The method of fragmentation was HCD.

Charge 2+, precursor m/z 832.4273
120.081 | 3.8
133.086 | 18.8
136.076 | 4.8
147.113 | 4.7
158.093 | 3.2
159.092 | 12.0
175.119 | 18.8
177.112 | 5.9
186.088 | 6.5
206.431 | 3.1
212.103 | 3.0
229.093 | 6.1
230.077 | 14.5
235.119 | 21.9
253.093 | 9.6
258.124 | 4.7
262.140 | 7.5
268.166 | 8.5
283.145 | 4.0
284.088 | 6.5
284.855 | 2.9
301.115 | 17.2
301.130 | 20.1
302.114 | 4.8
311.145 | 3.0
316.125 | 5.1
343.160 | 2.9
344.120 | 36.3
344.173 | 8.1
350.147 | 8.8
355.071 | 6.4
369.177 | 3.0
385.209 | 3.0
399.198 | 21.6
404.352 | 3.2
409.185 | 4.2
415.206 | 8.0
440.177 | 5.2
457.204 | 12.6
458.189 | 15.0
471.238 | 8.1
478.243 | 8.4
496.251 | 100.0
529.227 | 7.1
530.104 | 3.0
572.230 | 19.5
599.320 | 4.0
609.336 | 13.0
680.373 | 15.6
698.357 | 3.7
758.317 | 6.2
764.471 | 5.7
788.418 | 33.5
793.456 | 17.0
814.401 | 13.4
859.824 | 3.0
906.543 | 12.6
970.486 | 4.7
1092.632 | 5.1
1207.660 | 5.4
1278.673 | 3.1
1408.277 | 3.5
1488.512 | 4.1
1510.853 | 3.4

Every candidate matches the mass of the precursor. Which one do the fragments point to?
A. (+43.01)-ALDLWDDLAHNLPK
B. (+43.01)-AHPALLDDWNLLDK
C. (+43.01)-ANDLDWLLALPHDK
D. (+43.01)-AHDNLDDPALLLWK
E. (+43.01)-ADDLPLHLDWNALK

Answer: C
Compare the matched b and y ions: 2 for A, 3 for B, 15 for C, 1 for D and 3 for E.

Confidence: firm
Peak identities: 147.113 (y(1)), 262.140 (y(2)), 399.198 (y(3)), 496.251 (y(4)), 609.336 (y(5)), 680.373 (y(6)), 793.456 (y(7)), 906.543 (y(8)), 1092.632 (y(9)), 1207.660 (y(10)), 229.093 (b(2)), 344.120 (b(3)), 457.204 (b(4)), 572.230 (b(5)), 758.317 (b(6)), 478.243 (y(4)-H2O), 440.177 (b(4)-NH3), 316.125 (a(3)), 230.077 (int ND), 235.119 (int PH), 253.093 (int HD), 302.114 (int DW), 343.160 (int NDL), 350.147 (int PHD), 458.189 (int NDLD), 159.092 (W immonium)